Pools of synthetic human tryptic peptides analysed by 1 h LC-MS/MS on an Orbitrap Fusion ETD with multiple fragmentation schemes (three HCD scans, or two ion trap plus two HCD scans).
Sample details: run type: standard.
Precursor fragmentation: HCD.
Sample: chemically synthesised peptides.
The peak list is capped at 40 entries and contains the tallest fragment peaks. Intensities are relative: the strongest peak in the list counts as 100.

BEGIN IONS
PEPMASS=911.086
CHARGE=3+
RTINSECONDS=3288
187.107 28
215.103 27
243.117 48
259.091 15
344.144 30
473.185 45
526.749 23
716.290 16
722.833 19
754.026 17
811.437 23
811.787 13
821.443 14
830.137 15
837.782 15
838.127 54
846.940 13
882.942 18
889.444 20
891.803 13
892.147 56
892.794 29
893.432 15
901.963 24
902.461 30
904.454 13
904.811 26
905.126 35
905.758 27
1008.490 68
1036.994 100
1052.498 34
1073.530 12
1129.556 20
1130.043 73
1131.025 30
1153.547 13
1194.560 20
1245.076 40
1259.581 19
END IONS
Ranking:
- DVEEWGPFDLVYGATPPLGHTC(+57.02)DR - fairly confident, 90%
Modified residues: carbamidomethylation on C22
Chemical formula: C122H175N31O39S
Calculated mass: 2730.2384 Da
Bonds covered: 8 of 23
Peak identities:
* 187.107 = a2+
* 215.103 = b2+
* 259.091 = int. EE
* 344.144 = b3+
* 473.185 = b4+
* 526.749 = y9++
* 716.290 = b6+
* 722.833 = y13++
* 1008.490 = y18++
* 1036.994 = y19++
* 1052.498 = y9+
* 1130.043 = y20++
* 1153.547 = y10+
* 1194.560 = y21++